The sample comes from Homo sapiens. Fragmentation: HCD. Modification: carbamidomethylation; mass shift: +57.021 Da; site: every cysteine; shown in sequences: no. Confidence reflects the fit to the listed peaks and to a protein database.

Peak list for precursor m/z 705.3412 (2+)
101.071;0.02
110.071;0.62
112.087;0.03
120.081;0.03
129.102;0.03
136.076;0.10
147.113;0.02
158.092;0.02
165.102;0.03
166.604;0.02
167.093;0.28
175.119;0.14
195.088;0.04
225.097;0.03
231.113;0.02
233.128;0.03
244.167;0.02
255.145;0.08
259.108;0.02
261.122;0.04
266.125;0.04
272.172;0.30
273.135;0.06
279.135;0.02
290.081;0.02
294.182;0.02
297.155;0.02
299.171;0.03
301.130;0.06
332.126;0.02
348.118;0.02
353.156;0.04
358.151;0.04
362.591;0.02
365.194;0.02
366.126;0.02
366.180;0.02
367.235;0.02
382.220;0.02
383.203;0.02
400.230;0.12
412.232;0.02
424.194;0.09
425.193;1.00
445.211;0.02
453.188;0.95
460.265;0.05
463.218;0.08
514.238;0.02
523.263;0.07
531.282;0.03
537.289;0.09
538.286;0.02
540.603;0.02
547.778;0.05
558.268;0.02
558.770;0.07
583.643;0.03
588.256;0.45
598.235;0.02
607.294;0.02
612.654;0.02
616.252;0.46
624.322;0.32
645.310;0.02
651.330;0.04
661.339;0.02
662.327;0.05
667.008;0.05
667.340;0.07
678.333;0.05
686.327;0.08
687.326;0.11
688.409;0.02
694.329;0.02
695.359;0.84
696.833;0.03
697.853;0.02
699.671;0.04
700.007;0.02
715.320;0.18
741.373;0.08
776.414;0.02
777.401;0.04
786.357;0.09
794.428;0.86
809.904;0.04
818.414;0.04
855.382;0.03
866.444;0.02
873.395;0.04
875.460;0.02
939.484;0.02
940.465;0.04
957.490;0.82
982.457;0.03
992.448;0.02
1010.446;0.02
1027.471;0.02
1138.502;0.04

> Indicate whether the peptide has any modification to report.
Yes, the following: cyclisation to pyroglutamate on the N-terminus.

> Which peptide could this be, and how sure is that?
#1 [Gln->pyro-Glu]-QFGHYVASHQPR, probability 99%

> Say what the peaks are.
[(425.193, "a4"), (453.188, "b4"), (794.428, "y7"), (695.359, "y6"), (957.490, "y8"), (110.071, "H immonium"), (616.252, "b5"), (588.256, "a5"), (624.322, "y5"), (272.172, "y2"), (167.093, "internal GH-CO"), (715.320, "b6"), (175.119, "y1"), (400.230, "y3"), (687.326, "a6"), (136.076, "Y immonium"), (786.357, "b7"), (424.194, "internal ASHQ"), (537.289, "y4"), (255.145, "y2-NH3"), (273.135, "internal HY-CO"), (301.130, "internal HY"), (547.778, "y9++"), (678.333, "y6-NH3"), (940.465, "y8-NH3"), (195.088, "internal GH"), (266.125, "internal HQ"), (353.156, "internal SHQ"), (1138.502, "b10"), (358.151, "internal GHY"), (873.395, "b8"), (777.401, "y7-NH3"), (855.382, "b8-H2O"), (120.081, "F immonium"), (982.457, "a9"), (112.087, "R-NH3 immonium"), (225.097, "internal SH"), (158.092, "y1-NH3"), (939.484, "y8-H2O"), (382.220, "y3-H2O"), (1010.446, "b9"), (231.113, "a2"), (383.203, "y3-NH3"), (607.294, "y5-NH3"), (598.235, "b5-H2O"), (101.071, "Q immonium"), (259.108, "b2"), (776.414, "y7-H2O")]